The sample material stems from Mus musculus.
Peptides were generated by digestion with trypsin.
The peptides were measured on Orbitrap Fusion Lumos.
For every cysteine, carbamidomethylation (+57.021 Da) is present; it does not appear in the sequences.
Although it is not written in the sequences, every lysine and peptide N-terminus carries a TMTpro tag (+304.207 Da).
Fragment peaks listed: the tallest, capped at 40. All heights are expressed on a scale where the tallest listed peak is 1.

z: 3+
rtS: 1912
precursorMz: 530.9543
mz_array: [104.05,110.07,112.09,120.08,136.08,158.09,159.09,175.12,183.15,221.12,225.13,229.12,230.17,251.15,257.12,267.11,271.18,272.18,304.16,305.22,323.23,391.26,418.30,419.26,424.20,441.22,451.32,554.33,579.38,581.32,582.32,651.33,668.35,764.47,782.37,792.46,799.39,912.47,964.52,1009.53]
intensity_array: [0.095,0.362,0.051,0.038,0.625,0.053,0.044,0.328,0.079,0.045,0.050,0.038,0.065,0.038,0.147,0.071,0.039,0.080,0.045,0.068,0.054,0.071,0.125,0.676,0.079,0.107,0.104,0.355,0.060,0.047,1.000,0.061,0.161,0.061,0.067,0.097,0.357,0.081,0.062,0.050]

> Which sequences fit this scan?
  NYPIMNLHER: confident, 99%

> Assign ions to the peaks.
104.05: imm M | 110.07: imm H | 112.09: imm R-NH3 | 136.08: imm Y | 158.09: y1-NH3 | 175.12: y1 | 221.12: y3++ | 251.15: int LH | 267.11: int HE | 304.16: y2 | 305.22: whole tag | 391.26: a1 | 419.26: b1 | 424.20: y3-NH3 | 441.22: y3 | 554.33: a2 | 582.32: b2 | 651.33: y5-NH3 | 668.35: y5 | 764.47: a4 | 782.37: y6-NH3 | 792.46: b4 | 799.39: y6 | 912.47: y7 | 1009.53: y8

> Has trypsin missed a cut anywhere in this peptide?
Count: 0.

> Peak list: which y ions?
y1, y2, y3, y5, y6, y7 and y8.